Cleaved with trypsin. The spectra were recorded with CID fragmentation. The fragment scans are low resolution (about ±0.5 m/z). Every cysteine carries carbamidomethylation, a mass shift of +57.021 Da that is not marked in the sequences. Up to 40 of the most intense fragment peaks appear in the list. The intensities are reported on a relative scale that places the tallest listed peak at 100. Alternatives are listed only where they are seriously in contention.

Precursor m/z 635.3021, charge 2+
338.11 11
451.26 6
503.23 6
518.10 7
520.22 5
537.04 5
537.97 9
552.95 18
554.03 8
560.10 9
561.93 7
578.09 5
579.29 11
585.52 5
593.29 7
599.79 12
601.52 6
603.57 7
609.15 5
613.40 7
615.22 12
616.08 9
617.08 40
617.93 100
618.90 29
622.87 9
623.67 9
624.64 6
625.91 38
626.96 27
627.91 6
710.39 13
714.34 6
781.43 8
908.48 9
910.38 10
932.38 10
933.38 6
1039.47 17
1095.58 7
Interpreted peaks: 338.11 = y2, 451.26 = y3, 520.22 = y8++, 560.10 = b5, 579.29 = y4, 625.91 = prec-H2O++, 710.39 = y5, 781.43 = y6, 910.38 = y7, 932.38 = b8, 933.38 = b8 isotope, 1039.47 = y8, 1095.58 = b9
Interpretation: VMEEAMQLYR (confidence 99%)
Modifications: none; Error: +0.2 ppm; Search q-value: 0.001